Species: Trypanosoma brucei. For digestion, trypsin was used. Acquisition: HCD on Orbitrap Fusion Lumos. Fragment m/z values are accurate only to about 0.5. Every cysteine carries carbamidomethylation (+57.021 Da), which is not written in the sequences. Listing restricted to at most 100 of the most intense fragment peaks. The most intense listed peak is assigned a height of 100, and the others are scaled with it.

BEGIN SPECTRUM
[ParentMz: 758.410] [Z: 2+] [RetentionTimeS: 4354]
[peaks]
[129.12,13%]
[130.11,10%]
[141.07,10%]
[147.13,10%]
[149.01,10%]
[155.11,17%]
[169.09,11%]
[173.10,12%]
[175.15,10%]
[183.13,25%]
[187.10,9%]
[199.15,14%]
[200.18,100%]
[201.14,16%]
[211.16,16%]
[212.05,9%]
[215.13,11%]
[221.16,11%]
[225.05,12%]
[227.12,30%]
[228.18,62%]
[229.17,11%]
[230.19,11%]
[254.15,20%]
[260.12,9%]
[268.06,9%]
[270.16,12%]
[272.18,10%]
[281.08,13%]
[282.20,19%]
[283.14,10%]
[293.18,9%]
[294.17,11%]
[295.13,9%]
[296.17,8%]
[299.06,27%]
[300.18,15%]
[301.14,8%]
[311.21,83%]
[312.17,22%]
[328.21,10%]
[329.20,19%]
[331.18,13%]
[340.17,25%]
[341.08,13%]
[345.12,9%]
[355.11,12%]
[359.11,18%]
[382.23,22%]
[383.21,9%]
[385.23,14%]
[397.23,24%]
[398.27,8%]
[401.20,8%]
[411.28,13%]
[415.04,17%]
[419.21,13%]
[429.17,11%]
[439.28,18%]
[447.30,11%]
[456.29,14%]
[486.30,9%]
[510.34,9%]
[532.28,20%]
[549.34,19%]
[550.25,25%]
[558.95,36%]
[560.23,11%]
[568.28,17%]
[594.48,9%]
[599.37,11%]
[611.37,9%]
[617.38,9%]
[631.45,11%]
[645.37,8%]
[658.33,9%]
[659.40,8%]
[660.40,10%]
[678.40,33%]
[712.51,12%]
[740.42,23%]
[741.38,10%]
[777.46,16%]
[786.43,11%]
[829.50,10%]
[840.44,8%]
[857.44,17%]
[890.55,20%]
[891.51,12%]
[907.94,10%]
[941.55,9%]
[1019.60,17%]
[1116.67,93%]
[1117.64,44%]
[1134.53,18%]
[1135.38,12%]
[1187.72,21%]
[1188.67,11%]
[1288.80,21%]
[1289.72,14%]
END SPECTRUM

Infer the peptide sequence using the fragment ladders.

For precursor m/z 758.410 and charge 2+: neutral mass 1514.805 Da.

We read the y series from the C-terminus, starting from water plus a proton (19.018):
y1 147.13: +128.11 = K/Q
y2 260.12: +112.99 = L/I
y3 331.18: +71.06 = A
y ion 549.34: +218.16 = a gap that could be A + F, or A + M(+15.99), or M + S
y ion 678.40: +129.06 = E
y ion 777.46: +99.06 = V
y ion 890.55: +113.09 = L/I
y ion 1019.60: +129.05 = E
y ion 1116.67: +97.07 = P
y ion 1187.72: +71.05 = A
y ion 1288.80: +101.08 = T
How far from the last y ion to MH+? 227.01 = a gap that could be A + R, or K/Q + V, or L/I + N

b ladder, read from the N-terminal end, beginning with a proton (1.007):
b2 228.18: +227.17 = a gap that could be A + R, or K/Q + V, or L/I + N
b3 329.20: +101.02 = T

These steps get as far as [227.17 Da]TAPELVE[218.16 Da]AL(K/Q), leaving the gaps open. Read L as L or I.

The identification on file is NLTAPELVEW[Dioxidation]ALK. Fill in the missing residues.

- NL: calculated 227.127, observed 227.17
- W[Dioxidation]: calculated 218.069, observed 218.16
Its calculated mass is 1514.798 Da, and the precursor gives 1514.805.

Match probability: 90%
Assignments: {"y1-H2O": 129.12, "y1": 147.13, "a2": 200.18, "b2-NH3": 211.16, "b2": 228.18, "y2": 260.12, "b3-H2O": 311.21, "b3": 329.20, "y3": 331.18, "b4-H2O": 382.23, "y8 2+": 510.34, "y4-NH3": 532.28, "y4": 549.34, "y9 2+": 558.95, "y10 2+": 594.48, "y5-H2O": 660.40, "y5": 678.40, "y6": 777.46, "y7": 890.55, "y7 isotope": 891.51, "y8": 1019.60, "y9": 1116.67, "y9 isotope": 1117.64, "y10": 1187.72, "y10 isotope": 1188.67, "y11": 1288.80, "y11 isotope": 1289.72}